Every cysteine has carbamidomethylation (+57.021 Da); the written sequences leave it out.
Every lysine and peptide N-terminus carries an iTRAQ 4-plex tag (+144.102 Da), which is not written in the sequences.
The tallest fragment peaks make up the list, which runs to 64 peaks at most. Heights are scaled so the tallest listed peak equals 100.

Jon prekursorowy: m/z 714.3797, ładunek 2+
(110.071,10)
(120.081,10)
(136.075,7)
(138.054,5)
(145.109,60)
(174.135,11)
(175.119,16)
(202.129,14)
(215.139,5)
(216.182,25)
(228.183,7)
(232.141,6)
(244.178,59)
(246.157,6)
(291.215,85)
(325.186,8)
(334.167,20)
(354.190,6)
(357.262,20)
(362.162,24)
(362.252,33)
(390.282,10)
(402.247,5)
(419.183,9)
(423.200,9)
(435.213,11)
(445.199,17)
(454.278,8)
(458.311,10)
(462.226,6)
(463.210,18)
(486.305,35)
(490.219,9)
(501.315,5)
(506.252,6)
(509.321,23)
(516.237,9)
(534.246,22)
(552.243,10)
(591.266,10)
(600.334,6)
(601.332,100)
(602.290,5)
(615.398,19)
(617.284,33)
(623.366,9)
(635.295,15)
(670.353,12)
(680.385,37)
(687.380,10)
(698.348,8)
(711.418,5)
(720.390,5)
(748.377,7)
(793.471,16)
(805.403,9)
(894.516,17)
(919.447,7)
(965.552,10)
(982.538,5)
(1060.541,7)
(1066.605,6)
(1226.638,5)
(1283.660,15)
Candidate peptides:
- GCTATLGNFAK (secure, 99%)
Modifications: only the fixed ones
Matched intensity: 52%
Precursor neutral mass: 1426.745 Da
Order not shown by the fragments: none
Fragment ions:
(110.071,10) [?]
(120.081,10) [Imm-F]
(136.075,7) [?]
(138.054,5) [?]
(145.109,60) [intact tag]
(174.135,11) [a1]
(175.119,16) [?]
(202.129,14) [b1]
(215.139,5) [int(TL)]
(216.182,25) [?]
(228.183,7) [?]
(232.141,6) [?]
(244.178,59) [?]
(246.157,6) [?]
(291.215,85) [y1]
(325.186,8) [?]
(334.167,20) [a2]
(354.190,6) [?]
(357.262,20) [?]
(362.162,24) [b2]
(362.252,33) [y2]
(390.282,10) [?]
(402.247,5) [?]
(419.183,9) [?]
(423.200,9) [?]
(435.213,11) [a3]
(445.199,17) [b3-18]
(454.278,8) [?]
(458.311,10) [?]
(462.226,6) [?]
(463.210,18) [b3]
(486.305,35) [?]
(490.219,9) [?]
(501.315,5) [?]
(506.252,6) [a4]
(509.321,23) [y3]
(516.237,9) [b4-18]
(534.246,22) [b4]
(552.243,10) [?]
(591.266,10) [?]
(600.334,6) [?]
(601.332,100) [?]
(602.290,5) [?]
(615.398,19) [?]
(617.284,33) [b5-18]
(623.366,9) [y4]
(635.295,15) [b5]
(670.353,12) [?]
(680.385,37) [y5]
(687.380,10) [?]
(698.348,8) [?]
(711.418,5) [?]
(720.390,5) [?]
(748.377,7) [b6]
(793.471,16) [y6]
(805.403,9) [b7]
(894.516,17) [y7]
(919.447,7) [b8]
(965.552,10) [y8]
(982.538,5) [?]
(1060.541,7) [?]
(1066.605,6) [y9]
(1226.638,5) [y10]
(1283.660,15) [?]

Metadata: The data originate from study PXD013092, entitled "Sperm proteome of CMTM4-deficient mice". Species of origin: Mus musculus. Experimental condition: material: sperm; itraq mix: Cmtm4 knockout and wild type. Enzyme used for proteolysis: trypsin. Instrument: Q Exactive.